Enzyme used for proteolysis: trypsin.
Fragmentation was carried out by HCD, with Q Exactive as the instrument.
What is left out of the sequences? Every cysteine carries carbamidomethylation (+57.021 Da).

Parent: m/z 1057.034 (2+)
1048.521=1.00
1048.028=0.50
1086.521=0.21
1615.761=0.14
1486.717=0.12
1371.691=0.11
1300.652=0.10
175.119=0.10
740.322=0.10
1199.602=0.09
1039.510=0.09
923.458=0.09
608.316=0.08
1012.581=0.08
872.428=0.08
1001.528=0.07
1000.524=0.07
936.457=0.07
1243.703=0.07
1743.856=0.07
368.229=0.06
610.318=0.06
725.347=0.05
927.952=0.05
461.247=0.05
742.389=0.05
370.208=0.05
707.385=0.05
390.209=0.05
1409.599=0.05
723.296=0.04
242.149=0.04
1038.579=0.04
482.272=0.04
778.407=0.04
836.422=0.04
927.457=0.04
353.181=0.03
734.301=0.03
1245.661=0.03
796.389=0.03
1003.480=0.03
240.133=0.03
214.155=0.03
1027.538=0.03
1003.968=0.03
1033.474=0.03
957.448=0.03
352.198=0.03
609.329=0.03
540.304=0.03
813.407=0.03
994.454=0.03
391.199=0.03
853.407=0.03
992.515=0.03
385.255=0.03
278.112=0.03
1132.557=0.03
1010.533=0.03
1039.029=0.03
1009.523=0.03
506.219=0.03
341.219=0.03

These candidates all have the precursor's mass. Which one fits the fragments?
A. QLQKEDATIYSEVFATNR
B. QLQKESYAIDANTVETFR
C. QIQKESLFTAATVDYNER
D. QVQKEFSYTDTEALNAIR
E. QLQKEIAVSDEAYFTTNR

A. The counts of b and y ions that match are 20 for A, 8 for B, 9 for C, 1 for D and 9 for E.

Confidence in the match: 99%
Identified fragments: {"y1": 175.119, "y3": 390.209, "y4": 461.247, "y5": 608.316, "y6": 707.385, "y7": 836.422, "y8": 923.458, "y9": 1086.521, "y10": 1199.602, "y11": 1300.652, "y12": 1371.691, "y13": 1486.717, "y14": 1615.761, "y15": 1743.856, "y15(2+)": 872.428, "y16(2+)": 936.457, "b2": 242.149, "b3": 370.208, "b7": 813.407, "b9": 1027.538, "y16-18(2+)": 927.457, "y16-17(2+)": 927.952, "b3-18": 352.198, "b3-17": 353.181, "b5-18": 609.329, "b5-17": 610.318, "b6-17": 725.347, "b7-17": 796.389, "b9-18": 1009.523, "a2": 214.155, "p-18(2+)": 1048.028, "p-17(2+)": 1048.521, "b9-18+i": 1010.533}